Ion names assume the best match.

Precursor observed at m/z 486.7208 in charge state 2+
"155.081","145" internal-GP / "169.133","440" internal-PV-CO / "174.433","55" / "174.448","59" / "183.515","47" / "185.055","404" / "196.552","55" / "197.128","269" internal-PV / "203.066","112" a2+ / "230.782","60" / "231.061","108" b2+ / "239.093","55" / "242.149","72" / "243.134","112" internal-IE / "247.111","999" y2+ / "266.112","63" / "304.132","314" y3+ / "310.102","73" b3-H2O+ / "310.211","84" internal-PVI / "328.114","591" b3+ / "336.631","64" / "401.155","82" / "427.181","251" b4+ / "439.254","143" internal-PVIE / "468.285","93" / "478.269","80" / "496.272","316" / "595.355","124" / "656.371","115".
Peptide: DDPVIEGPM - 0.98
Elemental formula: C41H65N9O16S; Monoisotopic mass: 971.4270 Da; Mass error: +0.1 ppm; Share of listed intensity explained: 68%; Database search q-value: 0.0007; Source protein: Serine/threonine-protein kinase/endoribonuclease IRE2 (ERN2, Q76MJ5); Residues: 66-74; Organism: Homo sapiens; Neutral mass: 971.427 Da; Peptide ends: one end was not made by the enzyme

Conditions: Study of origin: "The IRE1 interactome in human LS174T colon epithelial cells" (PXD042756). Derived from Homo sapiens. Affinity purification mass spectrometry in LS174T colon epithelial cells compared interaction partners of FLAG-tagged IRE1beta and IRE1alpha against empty-vector control cells. Transgene expression was induced with doxycycline, with three pulldown repeats per condition. Recorded for this sample: strain: LS174T; material: colon epithelial cell line. Enzymatic digestion was performed using trypsin. These spectra were measured on Q Exactive. Processing: isotope clusters collapsed and converted to charge 1; other peaks left as measured.